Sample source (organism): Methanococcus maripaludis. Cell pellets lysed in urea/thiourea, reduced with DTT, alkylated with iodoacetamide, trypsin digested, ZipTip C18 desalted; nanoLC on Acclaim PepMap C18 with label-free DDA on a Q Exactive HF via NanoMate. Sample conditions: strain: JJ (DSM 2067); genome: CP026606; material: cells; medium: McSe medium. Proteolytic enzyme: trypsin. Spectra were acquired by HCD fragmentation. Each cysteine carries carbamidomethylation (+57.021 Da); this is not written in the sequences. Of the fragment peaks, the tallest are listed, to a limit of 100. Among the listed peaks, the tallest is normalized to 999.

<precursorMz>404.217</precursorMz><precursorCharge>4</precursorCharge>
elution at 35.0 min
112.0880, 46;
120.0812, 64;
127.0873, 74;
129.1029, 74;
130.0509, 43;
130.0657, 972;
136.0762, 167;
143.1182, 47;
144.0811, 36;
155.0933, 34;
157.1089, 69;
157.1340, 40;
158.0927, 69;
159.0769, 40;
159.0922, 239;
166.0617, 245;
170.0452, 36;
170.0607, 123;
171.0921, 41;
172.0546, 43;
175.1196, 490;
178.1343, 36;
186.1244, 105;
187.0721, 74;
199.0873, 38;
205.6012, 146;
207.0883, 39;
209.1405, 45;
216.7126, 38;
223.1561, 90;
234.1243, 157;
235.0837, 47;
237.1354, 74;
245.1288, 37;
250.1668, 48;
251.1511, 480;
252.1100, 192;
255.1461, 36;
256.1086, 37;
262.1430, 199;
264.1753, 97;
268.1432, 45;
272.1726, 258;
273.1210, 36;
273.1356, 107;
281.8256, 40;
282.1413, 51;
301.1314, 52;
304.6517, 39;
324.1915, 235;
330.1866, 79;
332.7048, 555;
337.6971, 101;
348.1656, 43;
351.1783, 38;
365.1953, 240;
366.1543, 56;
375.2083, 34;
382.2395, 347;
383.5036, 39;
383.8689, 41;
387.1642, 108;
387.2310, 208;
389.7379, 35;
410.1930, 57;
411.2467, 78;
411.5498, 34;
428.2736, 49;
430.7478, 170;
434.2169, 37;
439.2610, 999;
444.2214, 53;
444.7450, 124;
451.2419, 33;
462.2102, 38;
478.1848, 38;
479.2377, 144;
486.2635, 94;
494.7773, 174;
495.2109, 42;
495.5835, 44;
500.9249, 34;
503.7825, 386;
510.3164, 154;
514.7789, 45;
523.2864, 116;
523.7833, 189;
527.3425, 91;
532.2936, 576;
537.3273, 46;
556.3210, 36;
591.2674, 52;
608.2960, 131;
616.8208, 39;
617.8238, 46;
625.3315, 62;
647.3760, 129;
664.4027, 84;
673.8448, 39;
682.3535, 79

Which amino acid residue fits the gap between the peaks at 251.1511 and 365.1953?
Subtraction gives 114.0442, which matches the residue mass of asparagine (N) (114.0429).

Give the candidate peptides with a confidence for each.
  IHNWGENVHVRPR (high, 99%)

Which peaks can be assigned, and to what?
175.12 y1 +R, 272.17 y2 +P, 428.27 y3 +R, 527.34 y4 +V, 264.18 y4(2+), 664.40 y5 +H, 332.70 y5(2+), 382.24 y6(2+) +V, 439.26 y7(2+) +N, 503.78 y8(2+) +E, 532.29 y9(2+) +G, 625.33 y10(2+) +W, 682.35 y11(2+) +N, 500.92 y12(3+) +H, 251.15 b2 +IH, 365.20 b3 +N, 608.30 b5 +WG, 304.65 b5(2+), 157.11 y1-H2O, 158.09 y1-NH3, 255.15 y2-NH3, 411.25 y3-NH3, 510.32 y4-NH3, 647.38 y5-NH3, 324.19 y5-NH3(2+), 430.75 y7-NH3(2+), 494.78 y8-H2O(2+), 523.29 y9-H2O(2+), 523.78 y9-NH3(2+), 616.82 y10-NH3(2+), 673.84 y11-NH3(2+), 348.17 b3-NH3, 591.27 b5-NH3, 223.16 a2, 159.08 GE-CO internal, 187.07 GE internal, 209.14 VH-CO internal, 237.14 VH internal, 252.11 HN internal, 273.14 NW-CO internal, 301.13 NW internal, 351.18 NVH internal, 495.21 HNWG internal, 112.09 Imm-R-NH3, 159.09 Imm-W

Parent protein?
FeS cluster assembly protein SufB (sufB, A0A2L1CCF2), residues 206 to 218; number of other genes with the same peptide: 6.

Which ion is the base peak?
The signal at m/z 439.2610 corresponds to y7(2+), namely the last 7 residues (NVHVRPR), charge 2+.

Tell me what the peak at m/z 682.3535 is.
m/z 682.3535, ion y11(2+), the last 11 residues (NWGENVHVRPR), charge 2+.